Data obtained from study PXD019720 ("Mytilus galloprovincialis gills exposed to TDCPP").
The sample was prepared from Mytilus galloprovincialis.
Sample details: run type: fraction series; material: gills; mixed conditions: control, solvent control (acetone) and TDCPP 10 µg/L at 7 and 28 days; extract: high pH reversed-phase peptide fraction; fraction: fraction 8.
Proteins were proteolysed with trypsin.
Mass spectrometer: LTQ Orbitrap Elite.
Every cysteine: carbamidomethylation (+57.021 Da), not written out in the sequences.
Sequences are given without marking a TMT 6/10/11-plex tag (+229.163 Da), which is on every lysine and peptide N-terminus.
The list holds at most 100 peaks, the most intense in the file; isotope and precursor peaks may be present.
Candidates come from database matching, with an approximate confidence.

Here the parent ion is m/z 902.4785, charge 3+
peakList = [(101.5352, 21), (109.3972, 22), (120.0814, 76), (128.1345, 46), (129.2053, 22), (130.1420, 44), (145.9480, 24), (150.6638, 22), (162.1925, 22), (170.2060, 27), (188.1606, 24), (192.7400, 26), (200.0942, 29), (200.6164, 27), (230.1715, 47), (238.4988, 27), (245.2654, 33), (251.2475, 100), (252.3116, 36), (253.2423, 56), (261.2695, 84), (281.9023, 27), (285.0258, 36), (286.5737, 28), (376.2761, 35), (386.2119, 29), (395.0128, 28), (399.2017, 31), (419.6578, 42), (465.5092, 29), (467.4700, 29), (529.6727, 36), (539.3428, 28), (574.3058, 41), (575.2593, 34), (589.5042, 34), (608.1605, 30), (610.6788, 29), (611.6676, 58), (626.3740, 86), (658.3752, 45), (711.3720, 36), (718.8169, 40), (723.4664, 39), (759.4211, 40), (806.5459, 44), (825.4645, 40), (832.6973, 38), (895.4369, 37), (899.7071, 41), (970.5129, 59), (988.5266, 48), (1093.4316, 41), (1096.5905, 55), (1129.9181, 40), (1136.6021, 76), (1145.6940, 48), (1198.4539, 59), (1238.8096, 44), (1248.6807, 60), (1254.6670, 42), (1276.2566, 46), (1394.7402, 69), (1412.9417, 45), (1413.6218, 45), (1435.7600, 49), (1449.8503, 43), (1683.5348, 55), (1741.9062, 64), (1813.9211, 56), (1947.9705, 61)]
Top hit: LGGSNTQTFLPSISTM[+15.9949]QASYK
Conf.: 90%
Elemental formula: C113[13C]8H195N27[15N]2O38S
Calculated monoisotopic mass: 2704.4148 Da
Error: -0.4 ppm
Explained intensity: 24%
Backbone bonds with an ion: 8 of 20
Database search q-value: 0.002
Precursor neutral mass: 2704.414 Da
Order not shown by the fragments: L1-N5, Q7-T8, F9-L10, P11-M16, Q17-A18
Peak identities: {"120.0814": "imm F", "128.1345": "reporter ion", "130.1420": "reporter ion", "230.1715": "intact tag", "376.2761": "y1", "539.3428": "y2", "626.3740": "y3", "658.3752": "b5", "759.4211": "b6", "825.4645": "y5", "970.5129": "b8-H2O", "988.5266": "b8", "1096.5905": "y8-CH4SO", "1248.6807": "b10"}